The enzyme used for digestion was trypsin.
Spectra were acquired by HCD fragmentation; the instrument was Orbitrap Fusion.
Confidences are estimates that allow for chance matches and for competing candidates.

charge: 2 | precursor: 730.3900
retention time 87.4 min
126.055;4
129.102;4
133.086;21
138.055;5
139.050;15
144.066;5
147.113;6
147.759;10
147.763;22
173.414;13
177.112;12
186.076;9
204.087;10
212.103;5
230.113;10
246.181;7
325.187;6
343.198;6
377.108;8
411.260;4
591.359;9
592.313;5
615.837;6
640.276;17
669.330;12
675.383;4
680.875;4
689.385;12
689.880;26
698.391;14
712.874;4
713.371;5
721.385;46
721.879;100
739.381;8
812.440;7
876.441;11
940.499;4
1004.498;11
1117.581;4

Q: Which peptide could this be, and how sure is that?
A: QTLIQHFQAM(ox)VK [secure]

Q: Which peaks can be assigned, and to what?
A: 129.102 is y_1-H2O, 147.113 is y_1, 212.103 is b_2-H2O, 230.113 is b_2, 246.181 is y_2, 325.187 is b_3-H2O, 343.198 is b_3, 592.313 is y_5, 615.837 is y_10++, 675.383 is y_6-CH4SO, 698.391 is p-CH4SO++, 721.879 is p-NH3++, 739.381 is y_6, 812.440 is y_7-CH4SO, 876.441 is y_7, 940.499 is y_8-CH4SO, 1004.498 is y_8, 1117.581 is y_9

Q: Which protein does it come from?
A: Amyloid beta precursor like protein 2 (APLP2, Q06481), residues 428 to 439.

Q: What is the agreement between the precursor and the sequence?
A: Calculation gives m/z 730.3899, hence an error of +0.1 ppm.